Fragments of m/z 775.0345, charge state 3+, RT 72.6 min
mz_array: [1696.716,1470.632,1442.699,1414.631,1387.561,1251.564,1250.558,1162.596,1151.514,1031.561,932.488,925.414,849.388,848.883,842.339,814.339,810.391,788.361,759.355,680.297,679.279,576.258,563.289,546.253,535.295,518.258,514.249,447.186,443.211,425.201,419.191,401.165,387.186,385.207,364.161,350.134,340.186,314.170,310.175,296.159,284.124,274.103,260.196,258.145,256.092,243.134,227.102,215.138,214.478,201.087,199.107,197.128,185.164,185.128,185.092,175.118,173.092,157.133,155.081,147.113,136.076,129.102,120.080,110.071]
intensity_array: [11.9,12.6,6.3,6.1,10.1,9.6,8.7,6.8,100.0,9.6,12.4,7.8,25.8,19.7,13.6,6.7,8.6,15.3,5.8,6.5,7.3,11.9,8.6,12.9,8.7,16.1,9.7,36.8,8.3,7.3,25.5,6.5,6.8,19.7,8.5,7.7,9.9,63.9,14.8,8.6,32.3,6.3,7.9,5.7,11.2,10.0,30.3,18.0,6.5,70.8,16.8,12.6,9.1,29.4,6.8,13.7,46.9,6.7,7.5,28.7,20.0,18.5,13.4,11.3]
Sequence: AELAEIPEGYVPEHWEYYK - very strong, 99%
Modified residues: none
Elemental formula: C110H151N23O33
Backbone bonds with an ion: 10 of 18
Species: Homo sapiens
Ions assigned:
- 110.071: H immonium
- 129.102: y(1)-H2O
- 136.076: Y immonium
- 147.113: y(1)
- 157.133: LA-CO internal
- 173.092: a(2)
- 185.128: LA internal
- 197.128: VP internal
- 199.107: PE-CO internal
- 201.087: b(2)
- 215.138: EL-CO internal
- 227.102: PE internal
- 243.134: EL internal
- 284.124: PEG internal
- 296.159: b(3)-H2O
- 310.175: y(2)
- 314.170: b(3)
- 340.186: EIP internal
- 350.134: EGY internal
- 364.161: PEH internal
- 385.207: b(4)
- 443.211: ELAE internal
- 447.186: PEGY internal
- 514.249: b(5)
- 546.253: PEGYV internal
- 576.258: y(8)++
- 679.279: PEHWE internal
- 788.361: y(5)
- 842.339: PEHWEY internal
- 848.883: y(13)++
- 849.388: y(13)++ isotope
- 925.414: y(6)
- 1151.514: y(8)

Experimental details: Sample: Homo sapiens. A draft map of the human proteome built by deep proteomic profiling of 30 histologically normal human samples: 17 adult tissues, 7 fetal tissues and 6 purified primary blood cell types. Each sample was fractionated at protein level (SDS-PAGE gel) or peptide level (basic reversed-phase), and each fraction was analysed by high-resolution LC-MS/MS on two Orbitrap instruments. Sample conditions: clinical group: histologically normal; time: adult; material: B cells; extract: basic reversed-phase peptide fractionation; method: basic reversed-phase fractionation, LTQ Orbitrap Elite; fraction: 07. Dissociation method: HCD.